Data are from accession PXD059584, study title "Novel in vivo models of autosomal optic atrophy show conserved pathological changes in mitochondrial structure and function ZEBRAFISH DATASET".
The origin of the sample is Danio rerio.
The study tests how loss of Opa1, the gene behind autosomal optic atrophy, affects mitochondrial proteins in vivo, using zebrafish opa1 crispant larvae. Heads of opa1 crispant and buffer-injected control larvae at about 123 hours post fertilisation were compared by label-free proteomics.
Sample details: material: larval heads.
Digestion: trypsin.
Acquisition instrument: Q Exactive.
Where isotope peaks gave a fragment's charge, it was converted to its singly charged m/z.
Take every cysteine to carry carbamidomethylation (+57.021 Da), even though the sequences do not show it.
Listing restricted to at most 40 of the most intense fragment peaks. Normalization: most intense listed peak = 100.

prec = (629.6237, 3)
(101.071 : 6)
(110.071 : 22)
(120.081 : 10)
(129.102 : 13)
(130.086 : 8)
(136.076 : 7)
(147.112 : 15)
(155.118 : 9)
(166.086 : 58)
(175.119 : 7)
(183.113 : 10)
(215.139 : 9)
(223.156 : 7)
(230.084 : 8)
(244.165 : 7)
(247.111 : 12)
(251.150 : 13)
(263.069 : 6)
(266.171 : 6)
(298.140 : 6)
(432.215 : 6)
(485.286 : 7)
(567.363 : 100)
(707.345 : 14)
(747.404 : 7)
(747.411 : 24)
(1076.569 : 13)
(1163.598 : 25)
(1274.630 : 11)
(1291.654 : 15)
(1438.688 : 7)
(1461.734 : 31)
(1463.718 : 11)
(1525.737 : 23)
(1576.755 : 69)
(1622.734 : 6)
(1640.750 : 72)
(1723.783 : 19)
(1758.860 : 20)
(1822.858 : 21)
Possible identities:
1) VM(+15.99)DSM(+15.99)QSTLDSEIRSR | 99%
Calculated monoisotopic mass: 1885.8510 Da; Error: -0.9 ppm; Explained intensity: 49%; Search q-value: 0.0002
Annotation: 1640.750 [y14]; 1576.755 [y14-CH4SO]; 1461.734 [y13-CH4SO]; 1163.598 [y10]; 747.411 [y6]; 1525.737 [y13]; 1723.783 [y15-CH4SO]; 1291.654 [y11]; 1076.569 [y9]; 247.111 [b2]; 1274.630 [y11-NH3]; 183.113 [b2-CH4SO]; 175.119 [y1]; 1438.688 [y12]; 298.140 [b3-CH4SO]; 1622.734 [y14-H2O]; 101.071 [immonium Q]; 266.171 [y4++]